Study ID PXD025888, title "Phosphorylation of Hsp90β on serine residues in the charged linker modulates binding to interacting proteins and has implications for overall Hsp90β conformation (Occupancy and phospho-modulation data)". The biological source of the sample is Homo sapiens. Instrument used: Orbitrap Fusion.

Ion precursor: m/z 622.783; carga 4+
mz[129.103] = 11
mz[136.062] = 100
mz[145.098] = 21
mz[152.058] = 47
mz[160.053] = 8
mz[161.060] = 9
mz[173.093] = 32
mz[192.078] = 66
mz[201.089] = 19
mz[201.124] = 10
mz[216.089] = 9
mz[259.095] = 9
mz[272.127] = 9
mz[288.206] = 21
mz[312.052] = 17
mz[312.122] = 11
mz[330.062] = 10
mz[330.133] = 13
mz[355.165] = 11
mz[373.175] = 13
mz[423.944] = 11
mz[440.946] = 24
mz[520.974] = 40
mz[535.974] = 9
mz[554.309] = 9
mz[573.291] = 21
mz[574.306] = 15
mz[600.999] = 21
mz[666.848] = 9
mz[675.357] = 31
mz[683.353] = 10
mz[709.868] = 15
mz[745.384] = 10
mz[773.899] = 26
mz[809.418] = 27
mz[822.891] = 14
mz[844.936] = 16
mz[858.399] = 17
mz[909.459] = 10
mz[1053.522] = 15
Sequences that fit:
#1 GDVTAEEAAGAS[+79.9663]PAKANGQENGHVK	almost certain
Mods: phosphorylation on S12
Monoisotopic mass: 2487.1027 Da
Matched intensity: 35%
From protein: MARCKS-related protein (MARCKSL1, P49006)
Species: Homo sapiens
Observed mass: 2487.103 Da
Order taken from the database: G1-V3, A5-A8, G10-S12, P13-K15, A16-Q19, N21-K25
Marked peaks:
675.357: y13++
809.418: y17-H3PO4++
773.899: y16-H3PO4++
858.399: y17++
844.936: y18-H3PO4++
1053.522: y10
709.868: y14-H3PO4++
822.891: y16++
330.133: int. AEE
373.175: b4
355.165: b4-H2O
312.122: int. AEE-H2O
129.103: y1-H2O
745.384: y15-H3PO4++
683.353: y6
909.459: y19-H3PO4++
272.127: b3
554.309: y5
666.848: y13-NH3++